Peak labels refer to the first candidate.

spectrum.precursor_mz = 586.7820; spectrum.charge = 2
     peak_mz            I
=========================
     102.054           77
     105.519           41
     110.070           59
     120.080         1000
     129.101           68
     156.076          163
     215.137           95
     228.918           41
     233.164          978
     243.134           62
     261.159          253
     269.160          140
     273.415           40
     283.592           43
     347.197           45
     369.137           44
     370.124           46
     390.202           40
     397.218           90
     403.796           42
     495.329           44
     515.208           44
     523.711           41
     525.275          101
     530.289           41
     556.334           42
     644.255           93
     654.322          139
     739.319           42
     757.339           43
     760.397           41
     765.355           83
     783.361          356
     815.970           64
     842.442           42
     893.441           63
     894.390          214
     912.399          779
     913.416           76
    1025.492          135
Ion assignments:
  156.076 y1 +H
  269.160 y2 +L
  397.218 y3 +Q
  525.275 y4 +Q
  654.322 y5 +E
  783.361 y6 +E
  912.399 y7 +E
  1025.492 y8 +L
  261.159 b2 +FL
  390.202 b3 +E
  765.355 y6-H2O
  894.390 y7-H2O
  233.164 a2
  215.137 LE-CO internal
  243.134 LE internal
  515.208 EEQQ internal
  102.054 Imm-E
  110.070 Imm-H
  120.080 Imm-F
Proposed sequence: FLEEEQQLH
Chance of being right: 99%
Other contenders: none close
Molecular formula: C52H77N13O18
Calculated monoisotopic mass: 1171.5510 Da
Precursor mass error: -1.3 ppm
Bonds covered: 8 of 8
Species: Homo sapiens
Measured neutral mass: 1171.549 Da
Order not shown by the fragments: none

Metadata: The sample was obtained from Homo sapiens. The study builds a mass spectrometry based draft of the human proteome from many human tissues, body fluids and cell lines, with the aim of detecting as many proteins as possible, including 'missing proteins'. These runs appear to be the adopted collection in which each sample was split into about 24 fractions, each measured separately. Fragmentation | HCD.